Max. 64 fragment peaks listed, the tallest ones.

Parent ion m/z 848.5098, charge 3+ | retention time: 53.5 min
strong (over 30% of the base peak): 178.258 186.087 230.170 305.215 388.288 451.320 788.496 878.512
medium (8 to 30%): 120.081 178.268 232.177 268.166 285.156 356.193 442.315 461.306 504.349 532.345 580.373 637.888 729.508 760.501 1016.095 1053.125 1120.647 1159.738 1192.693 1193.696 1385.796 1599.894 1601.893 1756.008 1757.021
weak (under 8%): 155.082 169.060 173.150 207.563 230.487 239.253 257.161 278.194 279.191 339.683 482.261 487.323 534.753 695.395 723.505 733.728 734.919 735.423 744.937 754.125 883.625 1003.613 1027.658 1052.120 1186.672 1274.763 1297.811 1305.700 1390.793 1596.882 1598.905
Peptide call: ANVAK(+304.21)PGLVDDFEK(+304.21)K(+304.21)
Reliability: 99%
Could also be: none
Modifications: a TMTpro tag on K5, a TMTpro tag on K14 and a TMTpro tag on K15
Matched intensity: 50%
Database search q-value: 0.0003
Protein: ATP synthase peripheral stalk subunit d, mitochondrial (Atp5pd, Q9DCX2)
Order taken from the database: A1-N2, P6-L8, F12-E13
Fragment ions: 120.081 immonium F, 169.060 b2-NH3, 186.087 b2, 257.161 a3, 268.166 internal PGL, 285.156 b3, 305.215 whole tag, 356.193 b4, 442.315 y2²⁺, 451.320 y1, 482.261 internal PGLVD, 580.373 y4²⁺, 637.888 y5²⁺, 695.395 y6²⁺, 744.937 y7²⁺, 760.501 a5, 788.496 b5, 878.512 y10²⁺, 883.625 y2, 1159.738 y4, 1274.763 y5, 1756.008 y10, 1757.021 y10 iso1

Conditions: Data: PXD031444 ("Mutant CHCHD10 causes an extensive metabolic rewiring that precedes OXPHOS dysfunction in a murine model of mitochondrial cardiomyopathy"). The sample was obtained from Mus musculus. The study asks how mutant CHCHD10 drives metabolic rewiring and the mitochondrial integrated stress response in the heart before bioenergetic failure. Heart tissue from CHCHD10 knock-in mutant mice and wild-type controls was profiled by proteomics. Sample details: material: heart. Cleavage enzyme: trypsin. Precursors were fragmented using HCD; instrument: Orbitrap Fusion Lumos.